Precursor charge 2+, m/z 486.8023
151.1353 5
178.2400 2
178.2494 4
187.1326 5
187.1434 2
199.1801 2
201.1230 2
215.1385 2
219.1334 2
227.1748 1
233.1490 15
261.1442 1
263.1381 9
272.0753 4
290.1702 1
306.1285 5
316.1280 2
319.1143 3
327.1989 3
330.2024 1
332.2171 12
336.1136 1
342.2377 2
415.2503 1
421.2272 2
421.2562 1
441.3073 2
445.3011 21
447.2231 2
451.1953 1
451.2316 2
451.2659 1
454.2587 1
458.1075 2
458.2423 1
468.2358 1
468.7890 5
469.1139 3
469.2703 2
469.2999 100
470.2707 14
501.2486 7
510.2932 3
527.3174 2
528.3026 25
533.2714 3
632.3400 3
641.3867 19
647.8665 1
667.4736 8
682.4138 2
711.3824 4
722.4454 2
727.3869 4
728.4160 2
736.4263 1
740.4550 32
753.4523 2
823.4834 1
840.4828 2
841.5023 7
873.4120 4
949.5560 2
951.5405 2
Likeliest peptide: LLDSVLVTL [98%]
Chemical formula: C45H81N9O14
Calculated monoisotopic mass: 971.5903 Da
Explained intensity: 37%
Bonds covered: 5 of 8
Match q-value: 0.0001
Protein: Fanconi anemia core complex-associated protein 100 (FAAP100, Q0VG06)
Location: 135-143
Species: Homo sapiens
Observed mass: 971.590 Da
Annotation: 740.4550: b7, 528.3026: b5, 445.3011: y4, 641.3867: b6, 233.1490: y2, 332.2171: y3, 841.5023: b8, 510.2932: b5-H2O, 722.4454: b7-H2O, 728.4160: y7-H2O, 215.1385: y2-H2O, 199.1801: a2, 227.1748: b2, 823.4834: b8-H2O

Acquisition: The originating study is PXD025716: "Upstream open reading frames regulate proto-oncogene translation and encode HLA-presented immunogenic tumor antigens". Sample species: Homo sapiens. The workflow contained no protease digestion step. How were the ions fragmented? By CID.